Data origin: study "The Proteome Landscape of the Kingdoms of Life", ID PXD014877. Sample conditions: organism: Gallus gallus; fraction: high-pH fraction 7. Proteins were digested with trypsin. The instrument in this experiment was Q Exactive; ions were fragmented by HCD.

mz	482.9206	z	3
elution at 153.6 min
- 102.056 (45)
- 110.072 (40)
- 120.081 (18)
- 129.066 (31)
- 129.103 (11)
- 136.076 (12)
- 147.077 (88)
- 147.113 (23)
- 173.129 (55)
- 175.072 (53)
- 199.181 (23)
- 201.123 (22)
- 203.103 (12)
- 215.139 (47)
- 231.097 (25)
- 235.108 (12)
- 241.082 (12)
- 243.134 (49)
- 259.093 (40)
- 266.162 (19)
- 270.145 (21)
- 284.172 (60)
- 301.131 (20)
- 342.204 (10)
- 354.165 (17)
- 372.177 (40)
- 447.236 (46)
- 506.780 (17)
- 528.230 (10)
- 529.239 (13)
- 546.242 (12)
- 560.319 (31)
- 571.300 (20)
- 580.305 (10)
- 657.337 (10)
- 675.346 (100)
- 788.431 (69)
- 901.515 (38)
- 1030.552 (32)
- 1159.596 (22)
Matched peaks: 147.113 is y1, 284.172 is y2, 447.236 is y3, 560.319 is y4, 675.346 is y5, 788.431 is y6, 901.515 is y7, 1030.552 is y8, 1159.596 is y9, 580.305 is y9++, 175.072 is b2, 546.242 is b5, 129.103 is y1-H2O, 266.162 is y2-H2O, 657.337 is y5-H2O, 506.780 is y8-H2O++, 571.300 is y9-H2O++, 270.145 is b3-H2O, 528.230 is b5-H2O, 147.077 is a2, 173.129 is SI-CO internal, 201.123 is SI internal, 215.139 is IE-CO internal, 231.097 is EE-CO internal, 241.082 is EE-H2O internal, 243.134 is IE internal, 259.093 is EE internal, 301.131 is YH internal, 342.204 is LLD internal, 354.165 is IEE-H2O internal, 372.177 is IEE internal, 529.239 is DIYH internal, 102.056 is immonium E, 110.072 is immonium H, 136.076 is immonium Y
Possible identities: {"SSIEELLDIYHK": 0.99}
Mods: none
Chemical formula: C65H103N15O22
Theoretical neutral mass: 1445.7402 Da
Matched intensity: 92%
Backbone bonds with an ion: 10 of 11
Protein: Phosphatidylinositol 4-phosphate 3-kinase C2 domain-containing subunit alpha (PIK3C2A, A0A8V0ZLS9)
Observed mass: 1445.740 Da